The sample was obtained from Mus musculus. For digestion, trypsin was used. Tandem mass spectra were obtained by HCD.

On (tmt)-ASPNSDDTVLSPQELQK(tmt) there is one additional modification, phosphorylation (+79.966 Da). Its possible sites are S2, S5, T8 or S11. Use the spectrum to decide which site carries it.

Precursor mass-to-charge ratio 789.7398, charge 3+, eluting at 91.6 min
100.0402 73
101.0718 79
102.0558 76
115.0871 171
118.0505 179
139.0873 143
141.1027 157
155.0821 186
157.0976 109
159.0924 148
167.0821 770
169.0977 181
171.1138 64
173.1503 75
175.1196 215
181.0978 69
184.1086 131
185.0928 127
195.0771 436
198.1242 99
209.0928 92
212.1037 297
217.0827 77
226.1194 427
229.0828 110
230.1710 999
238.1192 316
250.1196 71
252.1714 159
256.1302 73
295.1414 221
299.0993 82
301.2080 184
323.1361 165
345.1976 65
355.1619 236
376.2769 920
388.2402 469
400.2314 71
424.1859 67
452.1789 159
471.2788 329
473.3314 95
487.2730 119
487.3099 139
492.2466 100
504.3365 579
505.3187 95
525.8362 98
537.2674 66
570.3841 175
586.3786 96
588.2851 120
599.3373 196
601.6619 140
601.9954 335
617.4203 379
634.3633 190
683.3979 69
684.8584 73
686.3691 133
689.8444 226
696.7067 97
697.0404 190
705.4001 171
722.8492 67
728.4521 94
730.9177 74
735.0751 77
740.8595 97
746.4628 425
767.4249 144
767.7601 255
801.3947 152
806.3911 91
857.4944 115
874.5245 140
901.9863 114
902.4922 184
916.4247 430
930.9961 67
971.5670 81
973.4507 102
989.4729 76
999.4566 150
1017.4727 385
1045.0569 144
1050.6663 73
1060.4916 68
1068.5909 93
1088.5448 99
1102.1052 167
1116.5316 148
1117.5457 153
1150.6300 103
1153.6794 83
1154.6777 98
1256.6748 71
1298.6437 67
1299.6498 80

The modification lies on S11, hence (tmt)-ASPNSDDTVLS(ph)PQELQK(tmt). The ions b8 at 1017.4727 and b9 at 1116.5316 fit S11 and not T8. The evidence from b6 at 801.3947, b7 at 916.4247 and b8 at 1017.4727 fits S11 and not S5. Putting the modification on S11 matches b2 at 388.2402, b7 at 916.4247 and b8 at 1017.4727; putting it on S2 does not.

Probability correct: 0.99
Marked peaks: 101.0718 -> imm(Q), 102.0558 -> imm(E), 230.1710 -> tag ion, 301.2080 -> b1, 355.1619 -> int PQE, 376.2769 -> y1, 388.2402 -> b2, 487.3099 -> y2-17, 504.3365 -> y2, 599.3373 -> b4, 617.4203 -> y3, 686.3691 -> b5, 728.4521 -> y4-18, 746.4628 -> y4, 801.3947 -> b6, 857.4944 -> y5-17, 874.5245 -> y5, 916.4247 -> b7, 971.5670 -> y6, 989.4729 -> a8, 999.4566 -> b8-18, 1017.4727 -> b8, 1088.5448 -> a9, 1116.5316 -> b9, 1153.6794 -> y8-98, 1154.6777 -> y8-98 13C, 1298.6437 -> b11-98, 1299.6498 -> b11-98 13C